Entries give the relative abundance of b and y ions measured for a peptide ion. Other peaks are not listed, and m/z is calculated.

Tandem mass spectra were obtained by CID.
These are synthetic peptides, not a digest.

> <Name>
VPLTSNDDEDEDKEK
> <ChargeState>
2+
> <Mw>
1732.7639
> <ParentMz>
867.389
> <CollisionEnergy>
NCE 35
m/z Intensität Zuordnung
310.21 21 b3
404.25 150 y3
411.26 32 b4
519.28 64 y4
561.73 32 y9²⁺
612.34 32 b6
618.75 11 y10²⁺
648.32 258 y5
662.26 43 y11²⁺
712.79 215 y12²⁺
727.36 161 b7
729.82 11 b13²⁺
763.35 118 y6
769.33 215 y13²⁺
794.34 183 b14²⁺
817.86 999 y14²⁺
842.39 290 b8
892.39 247 y7
971.43 86 b9
1007.42 269 y8
1086.46 215 b10
1122.44 150 y9
1215.50 43 b11
1236.49 129 y10
1323.52 258 y11
1330.53 290 b12
1424.57 247 y12
1458.62 97 b13
1537.65 150 y13
1587.67 21 b14
1634.70 11 y14

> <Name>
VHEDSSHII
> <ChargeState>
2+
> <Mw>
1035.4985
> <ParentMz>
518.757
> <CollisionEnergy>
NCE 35
m/z Intensität Zuordnung
237.13 300 b2
245.19 60 y2
366.18 90 b3
382.24 220 y3
396.67 999 b7²⁺
400.69 10 y7²⁺
453.21 889 b8²⁺
469.28 430 y4
481.20 50 b4
556.31 70 y5
655.27 40 b6
671.34 90 y6
792.33 280 b7
800.38 390 y7
905.41 10 b8

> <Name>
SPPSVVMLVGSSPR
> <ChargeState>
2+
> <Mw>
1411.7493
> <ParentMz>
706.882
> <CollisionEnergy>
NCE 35
m/z Intensität Zuordnung
272.17 190 y2
282.14 40 b3
358.21 20 y7²⁺
359.20 390 y3
369.18 30 b4
423.73 20 y8²⁺
446.24 330 y4
468.25 210 b5
503.26 999 y5
567.31 270 b6
602.33 500 y6
614.84 470 y12²⁺
663.37 270 y13²⁺
698.35 569 b7
715.41 310 y7
811.44 340 b8
846.45 460 y8
910.51 739 b9
945.52 719 y9
967.53 300 b10
1044.59 100 y10
1054.56 290 b11
1131.62 80 y11
1141.59 140 b12
1228.67 539 y12

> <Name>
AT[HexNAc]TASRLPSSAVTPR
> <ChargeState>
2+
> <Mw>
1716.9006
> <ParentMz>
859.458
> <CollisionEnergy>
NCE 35
m/z Intensität Zuordnung
272.17 100 y2
373.22 50 y3
452.74 30 b7²⁺
472.29 30 y4
542.32 60 y10²⁺
543.32 100 y5
544.78 20 b9²⁺
585.83 50 y11²⁺
588.30 260 b10²⁺
621.35 120 y12²⁺
630.36 70 y6
671.88 210 y13²⁺
673.35 30 b12²⁺
717.39 90 y7
772.40 20 b14²⁺
791.39 240 b6
814.44 999 y8
823.94 30 y14²⁺
904.47 110 b7
927.53 699 y9
1088.56 30 b9
1170.66 20 y11
1175.59 40 b10
1241.70 10 y12
1246.63 60 b11
1345.70 150 b12
1446.74 250 b13
1543.80 80 b14

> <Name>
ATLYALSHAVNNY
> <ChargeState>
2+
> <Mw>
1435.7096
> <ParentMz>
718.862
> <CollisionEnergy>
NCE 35
m/z Intensität Zuordnung
296.12 60 y2
410.17 290 y3
429.23 10 b8²⁺
449.24 10 b4
464.75 20 b9²⁺
509.24 30 y4
514.28 110 b10²⁺
520.28 20 b5
571.30 90 b11²⁺
580.27 30 y5
628.33 519 b12²⁺
632.82 10 y11²⁺
633.36 50 b6
683.34 30 y12²⁺
804.36 40 y7
857.45 40 b8
917.45 30 y8
928.49 120 b9
988.48 20 y9
1027.56 999 b10
1141.60 160 b11
1255.64 10 b12

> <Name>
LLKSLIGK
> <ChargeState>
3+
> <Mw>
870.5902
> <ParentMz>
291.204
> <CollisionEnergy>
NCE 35
m/z Intensität Zuordnung
147.11 40 y1
159.11 110 y3²⁺
204.13 340 y2
215.65 20 y4²⁺
227.18 110 b2
259.17 20 y5²⁺
278.20 100 b5²⁺
317.22 320 y3
323.22 659 y6²⁺
334.74 100 b6²⁺
355.27 10 b3
379.76 999 y7²⁺
442.30 20 b4
517.33 40 y5
555.39 60 b5

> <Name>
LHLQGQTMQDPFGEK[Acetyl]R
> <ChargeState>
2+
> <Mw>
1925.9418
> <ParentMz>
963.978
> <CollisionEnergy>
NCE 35
m/z Intensität Zuordnung
345.22 60 y2
364.23 60 b3
474.27 30 y3
492.29 60 b4
531.29 60 y4
549.31 20 b5
677.37 80 b6
678.36 40 y5
718.34 10 y12²⁺
775.41 999 y6
778.42 50 b7
838.91 160 y14²⁺
890.44 150 y7
907.44 120 y15²⁺
909.46 70 b8
1018.50 80 y8
1037.52 120 b9
1149.54 100 y9
1152.55 619 b10
1250.58 140 y10
1378.64 20 y11
1396.67 40 b12
1435.66 150 y12
1453.69 20 b13
1563.72 60 y13
1582.73 40 b14
1676.81 90 y14
1752.84 30 b15

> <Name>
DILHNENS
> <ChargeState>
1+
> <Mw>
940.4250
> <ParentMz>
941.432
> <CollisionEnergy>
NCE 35
m/z Intensität Zuordnung
463.18 70 y4
479.26 420 b4
593.30 470 b5
600.24 819 y5
713.32 559 y6
722.35 889 b6
826.41 230 y7
836.39 999 b7

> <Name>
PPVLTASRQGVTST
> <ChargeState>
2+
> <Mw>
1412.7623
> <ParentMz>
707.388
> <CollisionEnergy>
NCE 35
m/z Intensität Zuordnung
294.18 256 b3
308.15 37 y3
407.21 366 y4
411.75 24 b8²⁺
464.24 97 y5
475.77 37 b9²⁺
504.26 183 y10²⁺
508.31 158 b5
553.82 779 b11²⁺
560.80 207 y11²⁺
579.35 195 b6
592.29 110 y6
604.34 840 b12²⁺
610.34 49 y12²⁺
647.86 828 b13²⁺
658.86 536 y13²⁺
666.38 268 b7
748.39 207 y7
822.48 207 b8
835.43 475 y8
906.46 670 y9
950.54 122 b9
1007.51 999 y10
1106.63 366 b11
1120.60 670 y11
1207.68 61 b12
1219.66 219 y12
1316.72 292 y13

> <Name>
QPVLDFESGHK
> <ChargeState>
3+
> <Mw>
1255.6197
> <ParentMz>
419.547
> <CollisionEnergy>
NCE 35
m/z Intensität Zuordnung
147.11 20 y1
214.62 70 y4²⁺
279.14 30 y5²⁺
284.17 10 y2
341.19 60 y3
352.67 949 y6²⁺
410.19 569 y7²⁺
428.23 290 y4
466.73 999 y8²⁺
516.26 689 y9²⁺
553.30 10 b5
555.76 60 b10²⁺
557.27 120 y5
704.34 30 y6

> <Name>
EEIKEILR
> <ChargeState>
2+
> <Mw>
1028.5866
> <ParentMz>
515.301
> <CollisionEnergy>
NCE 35
m/z Intensität Zuordnung
175.12 110 y1
259.09 200 b2
288.20 140 y2
329.72 200 y5²⁺
372.18 50 b3
386.26 999 y6²⁺
401.29 410 y3
450.78 130 y7²⁺
500.27 50 b4
530.33 769 y4
629.31 60 b5
658.42 509 y5
742.40 20 b6
771.51 350 y6
855.48 40 b7

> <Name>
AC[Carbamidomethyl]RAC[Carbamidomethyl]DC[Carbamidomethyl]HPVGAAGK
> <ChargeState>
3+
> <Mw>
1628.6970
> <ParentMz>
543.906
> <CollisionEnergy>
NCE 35
m/z Intensität Zuordnung
173.61 30 y4²⁺
204.13 30 y2
251.65 10 y6²⁺
275.17 30 y3
300.18 120 y7²⁺
346.21 10 y4
367.64 10 b6²⁺
368.71 50 y8²⁺
388.18 20 b3
403.23 130 y5
447.65 40 b7²⁺
448.72 919 y9²⁺
502.30 709 y6
506.24 30 y10²⁺
516.18 569 b8²⁺
564.71 40 b9²⁺
586.25 10 y11²⁺
599.35 999 y7
614.24 90 b10²⁺
619.24 20 b5
621.77 100 y12²⁺
642.76 60 b11²⁺
678.27 190 b12²⁺
699.82 30 y13²⁺
713.79 579 b13²⁺
734.27 829 b6
736.41 80 y8
742.30 340 b14²⁺
894.30 150 b7
896.44 20 y9
1031.36 120 b8

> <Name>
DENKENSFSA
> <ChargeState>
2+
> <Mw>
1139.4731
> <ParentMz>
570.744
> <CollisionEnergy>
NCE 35
m/z Intensität Zuordnung
177.09 130 y2
245.08 80 b2
324.16 60 y3
359.12 40 b3
409.17 20 b7²⁺
411.19 110 y4
448.71 20 y8²⁺
482.70 130 b8²⁺
487.21 70 b4
513.23 330 y9²⁺
525.23 90 y5
526.22 999 b9²⁺
616.26 90 b5
654.27 90 y6
730.30 140 b6
782.37 70 y7
817.33 140 b7
896.41 220 y8
964.40 579 b8
1051.43 10 b9

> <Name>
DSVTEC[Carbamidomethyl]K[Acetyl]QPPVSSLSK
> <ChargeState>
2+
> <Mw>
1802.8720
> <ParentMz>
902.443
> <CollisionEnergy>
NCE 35
m/z Intensität Zuordnung
434.26 20 y4
495.71 20 b8²⁺
521.29 140 y5
636.83 20 y11²⁺
692.26 20 b6
717.41 30 y7
751.88 110 y13²⁺
801.41 30 y14²⁺
814.47 999 y8
844.93 20 y15²⁺
862.36 80 b7
942.53 90 y9
990.42 420 b8
1087.47 10 b9
1112.63 40 y10
1272.66 90 y11
1283.59 130 b11
1370.63 30 b12
1401.70 30 y12
1502.75 10 y13
1570.74 30 b14
1657.77 10 b15